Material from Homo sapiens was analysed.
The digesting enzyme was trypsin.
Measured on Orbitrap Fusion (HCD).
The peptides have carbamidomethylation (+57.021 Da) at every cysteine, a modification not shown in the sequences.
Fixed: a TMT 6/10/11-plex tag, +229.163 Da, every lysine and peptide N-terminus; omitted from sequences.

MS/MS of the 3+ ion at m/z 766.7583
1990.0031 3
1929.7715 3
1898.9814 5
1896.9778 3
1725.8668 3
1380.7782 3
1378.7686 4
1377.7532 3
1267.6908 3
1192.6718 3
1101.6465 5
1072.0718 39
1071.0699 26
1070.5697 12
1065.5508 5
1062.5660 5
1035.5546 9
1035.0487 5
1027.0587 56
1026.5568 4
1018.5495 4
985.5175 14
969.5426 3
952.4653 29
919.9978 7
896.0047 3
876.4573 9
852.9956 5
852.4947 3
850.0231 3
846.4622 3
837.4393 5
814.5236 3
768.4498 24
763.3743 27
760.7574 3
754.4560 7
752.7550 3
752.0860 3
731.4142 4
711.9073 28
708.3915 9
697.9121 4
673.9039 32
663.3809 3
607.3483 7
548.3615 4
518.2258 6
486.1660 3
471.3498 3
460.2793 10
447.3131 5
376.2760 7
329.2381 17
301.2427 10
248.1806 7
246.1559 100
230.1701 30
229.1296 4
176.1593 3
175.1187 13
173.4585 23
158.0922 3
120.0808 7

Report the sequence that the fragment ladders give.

The precursor at m/z 766.7583 with charge 3+ has a neutral mass of 2297.253 Da.

y series from the C-terminal end, starting value H2O + H+ (19.018):
y1 175.1187: +156.1009 = R
y2 246.1559: +71.0372 = A
y? 763.3743: +517.2184 = an unassigned stretch
y? 876.4573: +113.0830 = L/I
Between the last y ion and the whole peptide (MH+): 1421.80 = an unassigned stretch

b series, read from the N-terminus, starting from a proton (1.007):
b1 329.2381: +328.2308 = V with the terminal +229.16
b2 460.2793: +131.0412 = M
b3 607.3483: +147.0690 = F
b4 708.3915: +101.0432 = T
b5 837.4393: +129.0478 = E
b6 952.4653: +115.0260 = D
b7 1065.5508: +113.0855 = L/I

From b 1065.5508, y 876.4573 and the neutral mass: 357.26 = K(+229.16)

Combined: VMFTEDLKL(517.2184 Da)AR. These steps give only the mass of each gap. I and L are not distinguished.

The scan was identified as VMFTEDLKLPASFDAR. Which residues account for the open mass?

The gap of 517.2184 is PASFD, calculated 517.217.
Calculated mass 2297.250 Da; observed 2297.253 Da.

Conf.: very strong, 99%
Labelled peaks: 246.1559 -> y2, 1027.0587 -> b14++, 673.9039 -> y10++, 230.1701 -> intact tag, 952.4653 -> b6, 711.9073 -> b8++, 763.3743 -> y7, 768.4498 -> b9++, 329.2381 -> b1, 985.5175 -> y15++, 175.1187 -> y1, 460.2793 -> b2, 301.2427 -> a1, 876.4573 -> y8, 708.3915 -> b4, 120.0808 -> imm(F), 607.3483 -> b3, 919.9978 -> y14++, 518.2258 -> internal PASFD, 852.9956 -> b11++ isotope, 837.4393 -> b5, 1065.5508 -> b7, 1018.5495 -> b14-NH3++, 229.1296 -> y2-NH3, 731.4142 -> y11++, 896.0047 -> b12++, 158.0922 -> y1-NH3, 852.4947 -> b11++, 760.7574 -> prec-H2O+++, 846.4622 -> y13++, 969.5426 -> b13++, 471.3498 -> internal LK